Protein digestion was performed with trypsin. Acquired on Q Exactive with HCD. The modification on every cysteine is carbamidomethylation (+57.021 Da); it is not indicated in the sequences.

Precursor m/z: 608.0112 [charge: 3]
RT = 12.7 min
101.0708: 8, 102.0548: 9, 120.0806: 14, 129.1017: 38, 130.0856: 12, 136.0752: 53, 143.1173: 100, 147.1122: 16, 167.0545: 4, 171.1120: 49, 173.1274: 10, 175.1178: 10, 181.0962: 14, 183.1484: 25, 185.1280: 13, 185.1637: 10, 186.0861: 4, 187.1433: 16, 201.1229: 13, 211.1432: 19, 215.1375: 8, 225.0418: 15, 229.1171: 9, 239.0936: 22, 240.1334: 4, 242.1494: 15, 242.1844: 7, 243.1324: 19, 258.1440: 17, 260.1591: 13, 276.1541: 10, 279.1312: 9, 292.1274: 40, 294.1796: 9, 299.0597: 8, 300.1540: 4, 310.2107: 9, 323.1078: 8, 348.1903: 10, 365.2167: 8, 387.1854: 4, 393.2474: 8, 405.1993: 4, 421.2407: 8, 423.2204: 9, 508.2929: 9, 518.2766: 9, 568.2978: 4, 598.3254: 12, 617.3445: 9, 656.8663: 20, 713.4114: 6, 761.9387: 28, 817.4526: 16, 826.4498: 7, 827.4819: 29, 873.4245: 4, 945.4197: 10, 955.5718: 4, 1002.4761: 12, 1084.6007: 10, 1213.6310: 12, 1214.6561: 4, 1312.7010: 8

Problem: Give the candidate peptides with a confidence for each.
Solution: AVEPIVEEKPIVIEEK (confident)

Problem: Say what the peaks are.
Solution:
143.1173  a2
171.1120  b2
129.1017  y1-H2O
827.4819  y7
761.9387  y13++
656.8663  y11++
258.1440  y2-H2O
817.4526  y14-H2O++
147.1122  y1
598.3254  y10-H2O++
130.0856  y1-NH3
276.1541  y2
518.2766  y4
102.0548  imm(E)
310.2107  internal PIV
508.2929  y13+++
617.3445  y5
826.4498  y14++
713.4114  y12++
405.1993  y3
387.1854  y3-H2O
300.1540  b3
955.5718  y8
568.2978  internal PIVEE